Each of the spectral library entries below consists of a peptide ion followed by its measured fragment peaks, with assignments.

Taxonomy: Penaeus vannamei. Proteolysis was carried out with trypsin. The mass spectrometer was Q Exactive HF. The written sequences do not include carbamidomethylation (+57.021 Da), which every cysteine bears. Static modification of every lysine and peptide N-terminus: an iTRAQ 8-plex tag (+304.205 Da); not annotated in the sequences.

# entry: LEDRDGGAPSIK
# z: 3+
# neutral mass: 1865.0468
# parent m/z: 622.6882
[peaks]
201.18, 100 / 219.19, 52 / 451.32, 41 (y1) / 781.93, 39 / 781.43, 35
110.07, 33 / 163.11, 29 / 862.98, 24 / 145.10, 22 / 143.10, 21
853.47, 21 / 862.48, 21 / 418.29, 19 (b1) / 545.79, 16 / 824.43, 15
624.34, 15 / 467.25, 15 (b5^2) / 305.21, 14 (cleaved tag) / 651.83, 14 (b10^2) / 642.83, 14 (b10-18^2)
559.79, 14 (b8^2) / 147.11, 14 / 662.36, 13 (b3) / 748.48, 12 (y4) / 651.43, 12 (y3)
602.85, 12 (y9^2) / 1101.55, 12 (b8-17) / 1090.57, 11 (a8) / 564.40, 11 (y2) / 1118.56, 10 (b8)
374.75, 10 (y4^2) / 852.97, 10 / 547.34, 10 (b2) / 673.36, 10 / 220.61, 10
185.09, 10 / 660.36, 9 (y10^2) / 221.19, 9 / 444.28, 9 / 244.13, 9
Certainty: 99%

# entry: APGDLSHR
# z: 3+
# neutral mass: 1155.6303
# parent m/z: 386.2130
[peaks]
110.07, 100 (Imm-H) / 156.08, 66 / 153.11, 65 / 298.21, 39 / 440.27, 36
376.24, 35 / 271.17, 35 / 225.14, 30 / 141.09, 28 / 159.10, 26
404.27, 23 / 203.18, 23 / 147.11, 22 / 157.10, 21 / 305.21, 21
175.12, 21 (y1) / 160.09, 19 / 451.31, 19 / 684.34, 19 (y6) / 221.19, 18
284.17, 17 / 420.23, 17 / 465.24, 16 / 139.09, 14 / 312.17, 14 (y2)
399.21, 13 (y3) / 512.29, 12 (y4) / 201.18, 12 / 163.11, 12 / 219.19, 11
158.08, 11 / 149.12, 10 / 535.32, 10 / 326.21, 10 / 322.23, 10
347.21, 9 / 501.79, 9 / 391.20, 9 (y7^2) / 270.11, 9 (int. PGD) / 282.67, 8
Certainty: 90%

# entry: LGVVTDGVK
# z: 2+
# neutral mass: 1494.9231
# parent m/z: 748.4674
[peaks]
418.29, 100 (b1) / 201.18, 61 / 517.36, 55 / 219.19, 45 / 145.10, 33
305.21, 29 (cleaved tag) / 451.32, 27 (y1) / 630.45, 25 / 143.10, 21 / 520.30, 18
110.07, 18 / 637.32, 16 / 1191.73, 14 / 574.38, 14 (b3) / 163.11, 14
390.30, 12 (a1) / 607.41, 11 (y3) / 203.18, 11 / 141.09, 10 / 417.29, 10
404.28, 10 / 649.38, 10 / 221.19, 10 / 147.11, 9 / 143.11, 9
475.32, 9 (b2) / 645.30, 9 / 492.31, 8 / 145.11, 8 / 175.12, 8
634.37, 7 / 648.38, 7 / 673.46, 7 (b4) / 506.27, 7 / 1078.64, 7 (y8)
516.36, 7 / 489.37, 6 / 889.53, 6 (b6) / 161.11, 6 / 188.11, 6
Certainty: 99%